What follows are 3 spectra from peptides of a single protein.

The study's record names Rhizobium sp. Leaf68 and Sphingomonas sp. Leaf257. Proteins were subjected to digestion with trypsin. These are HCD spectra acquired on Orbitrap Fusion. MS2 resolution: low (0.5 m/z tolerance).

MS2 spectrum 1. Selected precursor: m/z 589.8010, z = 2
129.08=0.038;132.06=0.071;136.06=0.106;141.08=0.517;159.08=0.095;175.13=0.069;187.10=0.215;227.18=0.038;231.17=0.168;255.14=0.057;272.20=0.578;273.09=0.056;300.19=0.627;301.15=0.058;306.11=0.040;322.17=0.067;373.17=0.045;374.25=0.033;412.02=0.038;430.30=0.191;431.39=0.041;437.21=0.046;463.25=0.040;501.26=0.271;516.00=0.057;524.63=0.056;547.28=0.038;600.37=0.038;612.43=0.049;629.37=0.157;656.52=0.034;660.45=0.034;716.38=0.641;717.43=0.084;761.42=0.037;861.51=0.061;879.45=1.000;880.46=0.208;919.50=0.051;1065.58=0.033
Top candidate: LWYSQAGTPR
Confidence: 99%
Alternative assignments: none
Fragment assignments: 136.06 immonium Y; 159.08 immonium W; 175.13 y1; 255.14 y2-NH3; 272.20 y2 or a2; 300.19 b2; 373.17 y3; 430.30 y4; 431.39 y4 isotope; 463.25 b3; 501.26 y5; 612.43 y6-NH3; 629.37 y6; 660.45 b5-H2O; 716.38 y7; 717.43 y7 isotope; 861.51 y8-H2O; 879.45 y8; 880.46 y8 isotope; 1065.58 y9

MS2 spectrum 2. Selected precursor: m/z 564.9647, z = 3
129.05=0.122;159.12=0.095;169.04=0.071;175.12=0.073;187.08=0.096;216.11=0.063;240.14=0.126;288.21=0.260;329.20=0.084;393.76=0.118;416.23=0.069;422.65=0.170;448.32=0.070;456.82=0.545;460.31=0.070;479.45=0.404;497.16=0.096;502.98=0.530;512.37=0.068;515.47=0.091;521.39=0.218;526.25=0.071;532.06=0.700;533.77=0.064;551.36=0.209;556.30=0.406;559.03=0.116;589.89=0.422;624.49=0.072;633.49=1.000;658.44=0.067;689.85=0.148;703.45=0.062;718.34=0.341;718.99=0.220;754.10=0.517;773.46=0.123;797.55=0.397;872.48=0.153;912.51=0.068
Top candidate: VSAGLSHEPGGGRAELR
Confidence: 99%
Alternative assignments: none
Fragment assignments: 159.12 a2; 169.04 b2-H2O; 175.12 y1; 187.08 b2; 240.14 b3-H2O; 288.21 y2; 393.76 y11³⁺; 422.65 y12³⁺; 456.82 y9²⁺; 479.45 y14³⁺; 502.98 y15³⁺; 512.37 y10-H2O²⁺; 515.47 b6; 521.39 y10²⁺; 532.06 y16³⁺; 559.03 p-H2O³⁺; 589.89 y11²⁺; 633.49 y12²⁺; 689.85 y13²⁺; 703.45 b15²⁺; 718.34 y14²⁺; 754.10 y15²⁺; 797.55 y16²⁺; 912.51 y9

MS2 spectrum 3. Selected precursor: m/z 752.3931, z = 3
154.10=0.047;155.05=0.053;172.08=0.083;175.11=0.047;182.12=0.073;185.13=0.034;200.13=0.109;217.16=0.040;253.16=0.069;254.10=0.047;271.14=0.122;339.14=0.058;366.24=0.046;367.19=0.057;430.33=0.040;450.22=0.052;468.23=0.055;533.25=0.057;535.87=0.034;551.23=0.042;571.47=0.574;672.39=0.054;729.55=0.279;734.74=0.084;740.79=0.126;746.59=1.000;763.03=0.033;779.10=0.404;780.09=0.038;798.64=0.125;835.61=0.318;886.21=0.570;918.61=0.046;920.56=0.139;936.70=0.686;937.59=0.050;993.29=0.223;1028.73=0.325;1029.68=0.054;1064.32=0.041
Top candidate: QAALTTLVNSDAPEREEALAR
Confidence: 99%
Alternative assignments: none
Fragment assignments: 172.08 a2; 175.11 y1; 182.12 b2-H2O; 200.13 b2; 253.16 b3-H2O; 271.14 b3; 366.24 b4-H2O; 367.19 b4-NH3; 430.33 y4; 468.23 b5-NH3; 535.87 y9²⁺; 571.47 y10²⁺; 672.39 y12²⁺; 729.55 y13²⁺; 746.59 p-H2O³⁺; 779.10 y14²⁺; 798.64 b8; 835.61 y15²⁺; 886.21 y16²⁺; 936.70 y17²⁺; 993.29 y18²⁺; 1028.73 y19²⁺; 1064.32 y20²⁺

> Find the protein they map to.
Aminopeptidase N (pepN, A0A7Y7UTU7, Sphingomonas sanguinis).

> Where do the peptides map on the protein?
LWYSQAGTPR (447-456), VSAGLSHEPGGGRAELR (457-473), QAALTTLVNSDAPEREEALAR (712-732).

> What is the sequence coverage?
The protein has 867 residues and they cover 48 of them (6%).